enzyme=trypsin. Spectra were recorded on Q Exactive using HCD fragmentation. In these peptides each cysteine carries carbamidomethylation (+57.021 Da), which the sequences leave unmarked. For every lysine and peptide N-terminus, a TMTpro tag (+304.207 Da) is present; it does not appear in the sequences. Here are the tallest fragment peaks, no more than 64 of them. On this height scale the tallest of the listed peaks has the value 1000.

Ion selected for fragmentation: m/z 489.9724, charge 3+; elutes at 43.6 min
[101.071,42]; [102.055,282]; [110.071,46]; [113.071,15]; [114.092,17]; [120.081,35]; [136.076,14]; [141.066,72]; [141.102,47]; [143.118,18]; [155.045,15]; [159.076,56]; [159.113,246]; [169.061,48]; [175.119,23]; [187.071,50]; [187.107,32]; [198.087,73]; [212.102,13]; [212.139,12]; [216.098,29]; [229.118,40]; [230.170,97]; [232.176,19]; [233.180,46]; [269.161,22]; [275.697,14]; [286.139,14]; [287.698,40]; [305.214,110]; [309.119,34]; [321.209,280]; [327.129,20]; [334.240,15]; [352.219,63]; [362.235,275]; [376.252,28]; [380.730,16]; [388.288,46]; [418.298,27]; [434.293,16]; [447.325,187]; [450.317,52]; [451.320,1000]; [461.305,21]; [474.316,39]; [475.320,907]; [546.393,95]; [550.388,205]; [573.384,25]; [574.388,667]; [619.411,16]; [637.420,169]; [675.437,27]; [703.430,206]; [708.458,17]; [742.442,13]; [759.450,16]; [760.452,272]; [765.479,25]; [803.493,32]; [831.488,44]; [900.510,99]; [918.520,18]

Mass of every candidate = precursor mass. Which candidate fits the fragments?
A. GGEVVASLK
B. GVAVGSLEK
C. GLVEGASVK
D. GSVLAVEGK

Answer: C (GLVEGASVK).

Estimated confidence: very strong, 99%
Annotation:
- y(1), 451.32
- y(2), 550.39
- y(2) 2+, 275.70
- y(3), 637.42
- y(4), 708.46
- y(5), 765.48
- b(1), 362.24
- b(2), 475.32
- b(3), 574.39
- b(4), 703.43
- b(5), 760.45
- b(6), 831.49
- b(7), 918.52
- y(1)-NH3, 434.29
- y(3)-H2O, 619.41
- b(5)-H2O, 742.44
- b(7)-H2O, 900.51
- a(1), 334.24
- a(2), 447.33
- a(3), 546.39
- a(4), 675.44
- a(6), 803.49
- internal AS-H2O, 141.07
- internal AS, 159.08
- internal SV-CO, 159.11
- internal EG-H2O, 169.06
- internal EG, 187.07
- internal SV, 187.11
- internal GAS-H2O, 198.09
- internal GAS, 216.10
- internal VE, 229.12
- internal VEG, 286.14
- E immonium, 102.06
- tag ion, 305.21